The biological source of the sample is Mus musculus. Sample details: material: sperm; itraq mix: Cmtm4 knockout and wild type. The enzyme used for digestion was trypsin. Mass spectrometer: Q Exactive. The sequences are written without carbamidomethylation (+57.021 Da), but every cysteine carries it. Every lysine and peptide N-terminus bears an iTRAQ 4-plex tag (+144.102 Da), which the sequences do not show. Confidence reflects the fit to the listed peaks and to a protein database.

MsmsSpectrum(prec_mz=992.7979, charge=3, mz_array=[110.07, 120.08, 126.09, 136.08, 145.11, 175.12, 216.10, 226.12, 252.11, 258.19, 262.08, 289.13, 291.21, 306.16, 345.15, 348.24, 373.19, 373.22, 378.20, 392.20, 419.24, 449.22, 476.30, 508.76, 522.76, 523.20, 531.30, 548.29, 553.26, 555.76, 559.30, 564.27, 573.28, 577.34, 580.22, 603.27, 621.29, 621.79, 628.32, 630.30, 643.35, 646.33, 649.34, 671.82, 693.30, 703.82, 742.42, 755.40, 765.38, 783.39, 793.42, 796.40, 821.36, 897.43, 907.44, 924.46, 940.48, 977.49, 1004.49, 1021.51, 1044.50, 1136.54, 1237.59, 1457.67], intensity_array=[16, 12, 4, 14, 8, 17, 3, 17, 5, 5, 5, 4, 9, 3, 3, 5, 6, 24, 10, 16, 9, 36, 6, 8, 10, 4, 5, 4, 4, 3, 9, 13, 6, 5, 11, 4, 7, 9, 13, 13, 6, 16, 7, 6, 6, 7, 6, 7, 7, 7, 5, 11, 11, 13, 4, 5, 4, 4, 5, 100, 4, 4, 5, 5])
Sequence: LDWSHNFTNM(ox)LGYTDPQFTELMR - secure, 99%
Mods: oxidation on M10
Assignments:
  110.07 immonium H
  120.08 immonium F
  136.08 immonium Y
  145.11 cleaved tag
  175.12 y1
  216.10 TN internal
  226.12 PQ internal
  252.11 HN internal
  258.19 b1
  262.08 NM(ox) internal
  289.13 y2-NH3
  306.16 y2
  373.19 PQF internal
  373.22 b2
  392.20 b5(2+)
  419.24 y3
  449.22 b6(2+)
  522.76 b7(2+)
  531.30 a3
  548.29 y4
  559.30 b3
  564.27 b8-H2O(2+)
  573.28 b8(2+)
  603.27 PQFTE internal
  621.29 b9-H2O(2+)
  621.79 b9-NH3(2+)
  628.32 b4-H2O
  630.30 b9(2+)
  646.33 b4
  649.34 y5
  703.82 b10(2+)
  755.40 a5
  765.38 b5-H2O
  783.39 b5
  796.40 y6
  897.43 b6
  907.44 y7-NH3
  924.46 y7
  1004.49 y8-NH3
  1021.51 y8
  1044.50 b7
  1136.54 y9
  1237.59 y10
  1457.67 y12